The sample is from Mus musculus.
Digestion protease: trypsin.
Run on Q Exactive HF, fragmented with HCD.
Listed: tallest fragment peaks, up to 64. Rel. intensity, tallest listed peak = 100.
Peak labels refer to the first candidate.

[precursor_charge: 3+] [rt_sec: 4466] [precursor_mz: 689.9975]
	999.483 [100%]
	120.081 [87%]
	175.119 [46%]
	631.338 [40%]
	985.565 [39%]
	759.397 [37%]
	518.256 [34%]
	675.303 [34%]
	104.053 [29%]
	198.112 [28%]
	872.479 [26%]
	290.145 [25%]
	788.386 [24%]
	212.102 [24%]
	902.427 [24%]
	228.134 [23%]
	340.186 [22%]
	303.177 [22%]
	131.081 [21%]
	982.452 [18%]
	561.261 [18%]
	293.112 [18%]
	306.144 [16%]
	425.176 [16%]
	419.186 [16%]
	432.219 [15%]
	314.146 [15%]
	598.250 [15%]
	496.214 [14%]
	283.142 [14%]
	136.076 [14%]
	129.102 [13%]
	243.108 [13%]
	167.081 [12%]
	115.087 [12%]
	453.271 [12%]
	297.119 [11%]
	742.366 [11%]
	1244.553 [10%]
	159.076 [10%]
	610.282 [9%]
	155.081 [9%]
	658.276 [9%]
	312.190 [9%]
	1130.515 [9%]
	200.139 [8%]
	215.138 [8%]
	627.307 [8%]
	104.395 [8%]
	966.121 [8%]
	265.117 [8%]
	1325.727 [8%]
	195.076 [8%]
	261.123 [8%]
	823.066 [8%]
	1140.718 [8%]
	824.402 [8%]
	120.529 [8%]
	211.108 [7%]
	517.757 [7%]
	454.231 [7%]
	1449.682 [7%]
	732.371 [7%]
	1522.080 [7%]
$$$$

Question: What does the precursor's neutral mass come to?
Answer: The calculation (m/z − 1.00728) × 3 returns 2066.971 Da.

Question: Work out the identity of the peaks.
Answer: 175.119 (y1 +R); 303.177 (y2 +Q); 432.219 (y3 +E); 561.261 (y4 +E); 675.303 (y5 +N); 788.386 (y6 +L); 902.427 (y7 +N); 999.483 (y8 +P); 1130.515 (y9 +M); 159.076 (b2 +SA); 306.144 (b3 +F); 598.250 (b5 +YE); 658.276 (y5-NH3); 982.452 (y8-NH3); 131.081 (a2); 200.139 (internal LN-CO); 212.102 (internal PN); 228.134 (internal LN); 265.117 (internal YE-CO); 293.112 (internal YE); 104.053 (imm. M); 120.081 (imm. F); 136.076 (imm. Y)

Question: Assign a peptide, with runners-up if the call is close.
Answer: SAFYEILNMPNLNEEQR, probability 99%

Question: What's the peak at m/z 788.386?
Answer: That peak, m/z 788.386, is y6: the last 6 residues (LNEEQR), charge 1+.

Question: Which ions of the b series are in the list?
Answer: b2, b3 and b5.

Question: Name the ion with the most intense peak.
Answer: The annotation at m/z 999.483 is y8, which stands for the last 8 residues (PNLNEEQR), charge 1+.